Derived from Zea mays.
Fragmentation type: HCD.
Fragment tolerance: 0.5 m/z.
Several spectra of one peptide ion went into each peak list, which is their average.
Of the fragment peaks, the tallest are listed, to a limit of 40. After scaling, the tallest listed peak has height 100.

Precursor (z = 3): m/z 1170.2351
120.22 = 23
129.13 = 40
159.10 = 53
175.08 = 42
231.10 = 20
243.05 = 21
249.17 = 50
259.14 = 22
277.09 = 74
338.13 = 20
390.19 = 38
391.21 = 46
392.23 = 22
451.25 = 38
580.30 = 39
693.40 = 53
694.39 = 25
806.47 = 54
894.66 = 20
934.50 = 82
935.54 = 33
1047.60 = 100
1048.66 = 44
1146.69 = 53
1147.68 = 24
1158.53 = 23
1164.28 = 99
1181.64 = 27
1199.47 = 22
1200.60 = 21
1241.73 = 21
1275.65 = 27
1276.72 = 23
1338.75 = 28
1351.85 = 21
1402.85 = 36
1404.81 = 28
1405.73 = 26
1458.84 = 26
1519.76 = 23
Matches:
* EFLWQEGHTAFAN(deam)KEEADEEVLQILELYR - 75%
* EFLWQEGHTAFANKEEADEEVLQ(deam)ILELYR - 20%
The fragments leave the site open.
Fragment ions (best match): y1+ at 175.08, y2+ at 338.13, y3+ at 451.25, y4+ at 580.30, y5+ at 693.40, y6+ at 806.47, y7+ at 934.50, y8+ at 1047.60, y9+ at 1146.69, y10+ at 1275.65, y11+ at 1404.81, y12+ at 1519.76, y21++ at 1241.73, y23++ at 1338.75, b2+ at 277.09, b3+ at 390.19, b10+ at 1199.47, b2-H2O+ at 259.14, a2+ at 249.17, precursor-H2O+++ at 1164.28, imm(F) at 120.22, imm(W) at 159.10, y5+ isotope at 694.39, y7+ isotope at 935.54, y8+ isotope at 1048.66, y9+ isotope at 1147.68, b10+ isotope at 1200.60, y10+ isotope at 1276.72, y11+ isotope at 1405.73